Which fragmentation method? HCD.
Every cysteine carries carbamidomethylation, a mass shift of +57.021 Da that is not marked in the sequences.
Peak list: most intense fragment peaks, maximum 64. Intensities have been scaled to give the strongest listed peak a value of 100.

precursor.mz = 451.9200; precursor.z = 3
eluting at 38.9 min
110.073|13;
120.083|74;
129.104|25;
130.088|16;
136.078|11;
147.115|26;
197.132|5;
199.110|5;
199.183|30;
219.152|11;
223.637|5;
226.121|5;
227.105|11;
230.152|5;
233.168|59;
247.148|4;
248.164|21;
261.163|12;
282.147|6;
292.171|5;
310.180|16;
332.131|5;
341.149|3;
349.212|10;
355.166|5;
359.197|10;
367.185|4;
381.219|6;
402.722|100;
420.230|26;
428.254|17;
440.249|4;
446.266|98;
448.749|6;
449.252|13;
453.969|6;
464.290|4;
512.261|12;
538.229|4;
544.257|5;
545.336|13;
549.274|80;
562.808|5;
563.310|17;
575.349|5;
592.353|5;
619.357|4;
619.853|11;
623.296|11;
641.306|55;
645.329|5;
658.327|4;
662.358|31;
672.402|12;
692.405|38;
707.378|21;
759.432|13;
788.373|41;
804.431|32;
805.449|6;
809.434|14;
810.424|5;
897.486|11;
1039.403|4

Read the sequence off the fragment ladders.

Precursor at m/z 451.9200 and 3+, hence neutral mass 1352.738 Da.

y-ion series, C-terminus onward, starting at 19.018 (water plus a proton):
y1 147.115: +128.097 = K
y2 248.164: +101.049 = T
y3 349.212: +101.048 = T
y4 446.266: +97.054 = P
y5 545.336: +99.070 = V
y6 692.405: +147.069 = F
The last y ion falls 661.34 short of MH+, which corresponds to an open gap

b series, reading in from the N-terminus, initial value a proton (1.007):
b? 292.171: +291.164 = perhaps K + Y (order unknown)
b? 420.230: +128.059 = Q
b? 549.274: +129.044 = E
b? 662.358: +113.084 = L/I
b? 809.434: +147.076 = F

That gives [291.164 Da]QELFVPTTK; these steps do not settle the rest. L stands for leucine or isoleucine, which have the same mass.

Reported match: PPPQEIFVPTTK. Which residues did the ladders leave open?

291.164 Da is PPP, whose residues add up to 291.158.
Its calculated mass is 1352.734 Da, and the precursor gives 1352.738.

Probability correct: 99%
Assigned peaks: [(120.083, "imm. F"), (129.104, "y1-H2O+"), (130.088, "y1-NH3+"), (147.115, "y1+"), (197.132, "int VP"), (199.110, "int PT"), (219.152, "int FV-CO"), (223.637, "y4++"), (226.121, "int PQ"), (230.152, "y2-H2O+"), (233.168, "int IF-CO"), (247.148, "int FV"), (248.164, "y2+"), (261.163, "int IF"), (292.171, "b3+"), (349.212, "y3+"), (355.166, "int PQE"), (420.230, "b4+"), (428.254, "y4-H2O+"), (446.266, "y4+"), (545.336, "y5+"), (549.274, "b5+"), (619.853, "y11-H2O++"), (645.329, "b6-NH3+"), (662.358, "b6+"), (692.405, "y6+"), (809.434, "b7+")]